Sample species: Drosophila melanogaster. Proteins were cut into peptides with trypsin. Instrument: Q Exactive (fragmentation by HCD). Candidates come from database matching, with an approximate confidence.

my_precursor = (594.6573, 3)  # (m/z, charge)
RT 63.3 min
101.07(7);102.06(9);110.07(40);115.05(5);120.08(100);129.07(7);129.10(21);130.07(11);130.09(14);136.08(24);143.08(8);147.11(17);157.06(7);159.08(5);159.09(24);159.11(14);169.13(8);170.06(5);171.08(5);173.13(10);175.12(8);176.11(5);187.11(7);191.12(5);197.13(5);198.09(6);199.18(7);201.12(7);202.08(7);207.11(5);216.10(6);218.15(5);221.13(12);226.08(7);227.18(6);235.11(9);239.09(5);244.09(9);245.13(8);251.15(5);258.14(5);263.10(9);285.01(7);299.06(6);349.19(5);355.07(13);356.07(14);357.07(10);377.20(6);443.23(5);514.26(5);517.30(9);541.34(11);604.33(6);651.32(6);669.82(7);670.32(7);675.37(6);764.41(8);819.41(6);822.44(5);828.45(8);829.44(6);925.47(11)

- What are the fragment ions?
  - y1, 147.11
- y2, 218.15
- y5, 517.30
- y6, 604.33
- y7, 675.37
- y8, 822.44
- b2, 115.05
- b3, 216.10
- b7, 651.32
- b8, 764.41
- y1-H2O, 129.10
- y1-NH3, 130.09
- y2-NH3, 201.12
- b3-H2O, 198.09
- int ASV, 258.14
- immonium Q, 101.07
- immonium E, 102.06
- immonium H, 110.07
- immonium F, 120.08

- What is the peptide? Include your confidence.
  1. GGTQHLGLPVFASVAEAK (prob. 99%)

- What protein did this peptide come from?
  Succinate--CoA ligase [ADP/GDP-forming] subunit alpha, mitochondrial (Scsalpha1, Q94522), residues 73 to 90.